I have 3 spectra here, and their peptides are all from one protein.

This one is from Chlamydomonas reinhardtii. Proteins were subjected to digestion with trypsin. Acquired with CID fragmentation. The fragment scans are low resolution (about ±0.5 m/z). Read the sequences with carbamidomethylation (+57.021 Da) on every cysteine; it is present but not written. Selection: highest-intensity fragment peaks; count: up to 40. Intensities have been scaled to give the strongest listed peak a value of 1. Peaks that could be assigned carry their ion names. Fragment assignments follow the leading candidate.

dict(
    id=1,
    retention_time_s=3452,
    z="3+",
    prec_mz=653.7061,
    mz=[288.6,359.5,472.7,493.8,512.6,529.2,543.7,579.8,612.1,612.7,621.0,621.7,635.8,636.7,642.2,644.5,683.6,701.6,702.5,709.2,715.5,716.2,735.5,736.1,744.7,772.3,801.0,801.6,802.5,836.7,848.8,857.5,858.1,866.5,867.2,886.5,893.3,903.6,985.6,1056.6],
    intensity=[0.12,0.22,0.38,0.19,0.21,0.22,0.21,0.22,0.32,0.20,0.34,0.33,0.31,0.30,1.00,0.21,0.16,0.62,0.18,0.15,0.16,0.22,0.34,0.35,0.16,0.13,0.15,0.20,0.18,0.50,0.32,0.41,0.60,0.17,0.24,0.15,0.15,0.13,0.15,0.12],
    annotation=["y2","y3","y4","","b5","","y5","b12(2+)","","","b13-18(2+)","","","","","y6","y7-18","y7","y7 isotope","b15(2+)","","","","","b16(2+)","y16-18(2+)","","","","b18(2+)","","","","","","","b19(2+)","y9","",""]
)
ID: NLGNLGFGLVATTGTALALR
Confidence: firm, 99%

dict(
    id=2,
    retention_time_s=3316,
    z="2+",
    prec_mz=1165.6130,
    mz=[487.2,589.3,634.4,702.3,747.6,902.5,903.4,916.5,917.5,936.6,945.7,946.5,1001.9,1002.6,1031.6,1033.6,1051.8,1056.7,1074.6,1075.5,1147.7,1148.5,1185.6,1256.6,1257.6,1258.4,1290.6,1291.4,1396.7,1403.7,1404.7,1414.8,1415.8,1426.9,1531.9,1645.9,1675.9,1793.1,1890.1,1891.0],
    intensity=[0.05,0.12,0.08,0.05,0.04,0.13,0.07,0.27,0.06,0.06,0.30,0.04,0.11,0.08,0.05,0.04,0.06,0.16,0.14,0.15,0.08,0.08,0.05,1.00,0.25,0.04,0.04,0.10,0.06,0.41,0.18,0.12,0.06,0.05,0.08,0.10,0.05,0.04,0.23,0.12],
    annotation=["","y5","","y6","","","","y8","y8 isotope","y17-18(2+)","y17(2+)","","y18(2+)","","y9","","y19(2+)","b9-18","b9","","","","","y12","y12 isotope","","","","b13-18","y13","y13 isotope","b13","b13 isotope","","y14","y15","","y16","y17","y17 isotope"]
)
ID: EVVLPFNKFPGADTLLGPEMR
Confidence: firm, 99%

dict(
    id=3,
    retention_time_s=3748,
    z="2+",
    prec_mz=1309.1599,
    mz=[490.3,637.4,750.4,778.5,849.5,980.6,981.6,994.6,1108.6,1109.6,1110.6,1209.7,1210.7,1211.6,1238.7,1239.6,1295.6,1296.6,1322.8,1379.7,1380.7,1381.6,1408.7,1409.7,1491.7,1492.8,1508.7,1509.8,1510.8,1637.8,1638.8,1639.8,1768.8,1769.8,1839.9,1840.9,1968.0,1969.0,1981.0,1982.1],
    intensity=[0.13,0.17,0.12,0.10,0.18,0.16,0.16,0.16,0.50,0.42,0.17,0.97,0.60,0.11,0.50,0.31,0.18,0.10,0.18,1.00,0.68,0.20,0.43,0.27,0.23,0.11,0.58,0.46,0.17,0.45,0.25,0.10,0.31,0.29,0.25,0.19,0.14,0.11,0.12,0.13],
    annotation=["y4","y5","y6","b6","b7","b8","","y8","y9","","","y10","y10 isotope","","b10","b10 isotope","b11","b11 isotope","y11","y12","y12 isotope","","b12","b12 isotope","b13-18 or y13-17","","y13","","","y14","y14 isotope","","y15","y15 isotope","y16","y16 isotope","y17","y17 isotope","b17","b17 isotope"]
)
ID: IFILYQAMEEGLTNDELFELTK
Confidence: firm, 99%

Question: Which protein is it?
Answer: Carbamoyl phosphate synthase arginine-specific large chain, chloroplastic (CHLRE_08g358580v5, A0A2K3DGA4).

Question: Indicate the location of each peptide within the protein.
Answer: IFILYQAMEEGLTNDELFELTK (515-536), EVVLPFNKFPGADTLLGPEMR (984-1004), NLGNLGFGLVATTGTALALR (1055-1074).

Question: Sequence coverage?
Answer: 63 of the 1177 residues, or 5%.